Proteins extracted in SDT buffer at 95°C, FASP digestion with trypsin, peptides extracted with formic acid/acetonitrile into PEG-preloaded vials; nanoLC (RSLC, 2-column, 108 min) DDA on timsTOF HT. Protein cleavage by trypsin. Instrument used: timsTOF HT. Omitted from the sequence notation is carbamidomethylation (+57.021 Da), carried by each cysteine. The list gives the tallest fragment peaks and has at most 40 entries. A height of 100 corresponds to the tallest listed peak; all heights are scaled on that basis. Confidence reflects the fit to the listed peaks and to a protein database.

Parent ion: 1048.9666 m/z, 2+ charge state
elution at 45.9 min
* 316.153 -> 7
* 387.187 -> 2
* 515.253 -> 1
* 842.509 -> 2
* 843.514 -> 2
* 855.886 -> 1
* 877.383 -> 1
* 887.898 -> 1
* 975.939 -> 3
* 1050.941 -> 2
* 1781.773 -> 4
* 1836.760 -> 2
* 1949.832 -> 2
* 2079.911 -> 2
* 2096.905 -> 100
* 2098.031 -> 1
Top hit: FLGEEEQEPEHQEGAAPAE (prob. 90%)
Theoretical neutral mass: 2095.8971 Da
Backbone bonds with an ion: 5 of 18
Protein: Virion protein (A0A6M4B745)
Order not fixed by the main ion series: F1-L2, G3-E13, G14-A15, P17-A18
What each peak is: {"p": 2096.905, "y3": 316.153, "b16": 1781.773, "b18": 1949.832, "y17": 1836.760, "y4": 387.187, "b15²⁺": 855.886, "y6": 515.253}